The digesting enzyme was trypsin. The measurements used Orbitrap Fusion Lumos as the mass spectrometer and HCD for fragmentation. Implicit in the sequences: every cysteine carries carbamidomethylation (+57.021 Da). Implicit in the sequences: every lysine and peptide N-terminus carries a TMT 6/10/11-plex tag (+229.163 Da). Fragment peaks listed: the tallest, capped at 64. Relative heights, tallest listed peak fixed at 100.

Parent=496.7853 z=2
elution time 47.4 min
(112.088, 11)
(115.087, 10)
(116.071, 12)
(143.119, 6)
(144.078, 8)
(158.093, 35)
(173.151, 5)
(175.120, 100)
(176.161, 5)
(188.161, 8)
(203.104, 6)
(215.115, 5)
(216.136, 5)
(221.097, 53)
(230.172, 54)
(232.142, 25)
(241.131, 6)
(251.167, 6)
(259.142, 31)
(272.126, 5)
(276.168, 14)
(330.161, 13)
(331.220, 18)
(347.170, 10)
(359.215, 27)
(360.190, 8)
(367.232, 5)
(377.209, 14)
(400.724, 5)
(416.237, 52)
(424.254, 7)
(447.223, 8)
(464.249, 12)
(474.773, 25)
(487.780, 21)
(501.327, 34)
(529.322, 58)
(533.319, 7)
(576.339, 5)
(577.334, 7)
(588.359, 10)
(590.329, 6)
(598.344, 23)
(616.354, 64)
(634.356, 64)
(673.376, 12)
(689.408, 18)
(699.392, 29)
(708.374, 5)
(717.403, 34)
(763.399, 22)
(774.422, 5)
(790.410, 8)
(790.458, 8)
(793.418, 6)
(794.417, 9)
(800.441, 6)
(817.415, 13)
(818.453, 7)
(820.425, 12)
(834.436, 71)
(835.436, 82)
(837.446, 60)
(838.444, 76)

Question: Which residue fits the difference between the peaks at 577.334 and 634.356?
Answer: The step is 57.022; glycine (G) has residue mass 57.021 and matches it.

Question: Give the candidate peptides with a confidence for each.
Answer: EGISTTR (prob. 99%)

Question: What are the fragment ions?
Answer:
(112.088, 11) imm R-NH3
(115.087, 10) n/a
(116.071, 12) n/a
(143.119, 6) n/a
(144.078, 8) n/a
(158.093, 35) y1-NH3
(173.151, 5) n/a
(175.120, 100) y1
(176.161, 5) n/a
(188.161, 8) n/a
(203.104, 6) int TT
(215.115, 5) n/a
(216.136, 5) n/a
(221.097, 53) n/a
(230.172, 54) intact tag
(232.142, 25) n/a
(241.131, 6) n/a
(251.167, 6) n/a
(259.142, 31) y2-NH3
(272.126, 5) n/a
(276.168, 14) y2
(330.161, 13) n/a
(331.220, 18) a1
(347.170, 10) n/a
(359.215, 27) b1
(360.190, 8) y3-NH3
(367.232, 5) n/a
(377.209, 14) n/a
(400.724, 5) n/a
(416.237, 52) b2
(424.254, 7) n/a
(447.223, 8) y4-NH3
(464.249, 12) y4
(474.773, 25) n/a
(487.780, 21) precursor-H2O++
(501.327, 34) a3
(529.322, 58) b3
(533.319, 7) n/a
(576.339, 5) n/a
(577.334, 7) y5
(588.359, 10) a4
(590.329, 6) n/a
(598.344, 23) b4-H2O
(616.354, 64) b4
(634.356, 64) y6
(673.376, 12) n/a
(689.408, 18) a5
(699.392, 29) b5-H2O
(708.374, 5) n/a
(717.403, 34) b5
(763.399, 22) n/a
(774.422, 5) n/a
(790.410, 8) n/a
(790.458, 8) a6
(793.418, 6) n/a
(794.417, 9) n/a
(800.441, 6) b6-H2O
(817.415, 13) n/a
(818.453, 7) b6
(820.425, 12) n/a
(834.436, 71) n/a
(835.436, 82) n/a
(837.446, 60) n/a
(838.444, 76) n/a

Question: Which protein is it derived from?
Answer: DNA mismatch repair protein MutS domain protein (Dhaf_3595, B8FQS5), residues 585 to 591.

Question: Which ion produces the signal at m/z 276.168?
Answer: Peak at m/z 276.168, assigned y2: the last 2 residues (TR), charge 1+.